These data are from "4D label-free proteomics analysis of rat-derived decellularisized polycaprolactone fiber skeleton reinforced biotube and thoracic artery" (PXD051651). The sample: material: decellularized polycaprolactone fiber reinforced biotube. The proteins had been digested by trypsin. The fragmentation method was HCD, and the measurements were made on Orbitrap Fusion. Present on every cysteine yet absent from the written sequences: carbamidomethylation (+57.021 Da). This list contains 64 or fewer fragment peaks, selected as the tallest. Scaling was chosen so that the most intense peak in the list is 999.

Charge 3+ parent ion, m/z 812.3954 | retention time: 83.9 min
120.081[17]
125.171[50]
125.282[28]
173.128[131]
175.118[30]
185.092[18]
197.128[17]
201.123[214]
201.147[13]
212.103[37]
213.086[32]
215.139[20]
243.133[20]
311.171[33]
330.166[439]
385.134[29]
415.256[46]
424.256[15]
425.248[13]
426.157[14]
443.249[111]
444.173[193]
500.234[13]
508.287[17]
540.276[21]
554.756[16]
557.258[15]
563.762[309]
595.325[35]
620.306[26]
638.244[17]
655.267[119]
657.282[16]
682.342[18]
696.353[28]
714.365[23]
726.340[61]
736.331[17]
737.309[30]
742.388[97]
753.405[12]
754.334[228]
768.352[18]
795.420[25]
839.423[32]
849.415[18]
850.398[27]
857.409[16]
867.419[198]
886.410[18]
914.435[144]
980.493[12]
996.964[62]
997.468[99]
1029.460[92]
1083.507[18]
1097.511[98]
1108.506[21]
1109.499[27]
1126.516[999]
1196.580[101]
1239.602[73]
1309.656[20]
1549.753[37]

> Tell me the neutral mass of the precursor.
The m/z less the proton mass (1.00728), all multiplied by 3, is 2434.164 Da.

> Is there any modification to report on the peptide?
No modifications to list.

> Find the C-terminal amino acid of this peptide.
Arginine, symbol R.

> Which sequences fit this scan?
SLEIPGSSDPNVIPDGDFSSFVR
Assignment confidence: high
Alternatives: n/a

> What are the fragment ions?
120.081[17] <Imm-F>
125.171[50] <n/a>
125.282[28] <n/a>
173.128[131] <a2+>
175.118[30] <y1+>
185.092[18] <internal-DP-CO>
197.128[17] <n/a>
201.123[214] <b2+>
201.147[13] <n/a>
212.103[37] <internal-PN>
213.086[32] <internal-DP>
215.139[20] <internal-LE-CO>
243.133[20] <internal-LE>
311.171[33] <internal-PNV>
330.166[439] <b3+>
385.134[29] <internal-PDGD>
415.256[46] <a4+>
424.256[15] <internal-PNVI>
425.248[13] <n/a>
426.157[14] <n/a>
443.249[111] <b4+>
444.173[193] <internal-PGSSD>
500.234[13] <n/a>
508.287[17] <y4+>
540.276[21] <n/a>
554.756[16] <y10-H2O++>
557.258[15] <n/a>
563.762[309] <y10++>
595.325[35] <y5+>
620.306[26] <y11++>
638.244[17] <n/a>
655.267[119] <n/a>
657.282[16] <n/a>
682.342[18] <n/a>
696.353[28] <n/a>
714.365[23] <n/a>
726.340[61] <n/a>
736.331[17] <n/a>
737.309[30] <n/a>
742.388[97] <y6+>
753.405[12] <n/a>
754.334[228] <n/a>
768.352[18] <n/a>
795.420[25] <n/a>
839.423[32] <n/a>
849.415[18] <n/a>
850.398[27] <n/a>
857.409[16] <y7+>
867.419[198] <y16-H2O++>
886.410[18] <b9+>
914.435[144] <y8+>
980.493[12] <n/a>
996.964[62] <y19++>
997.468[99] <y19++ 13C>
1029.460[92] <y9+>
1083.507[18] <n/a>
1097.511[98] <b11+>
1108.506[21] <y10-H2O+>
1109.499[27] <y10-NH3+>
1126.516[999] <y10+>
1196.580[101] <b12+>
1239.602[73] <y11+>
1309.656[20] <b13+>
1549.753[37] <y14+>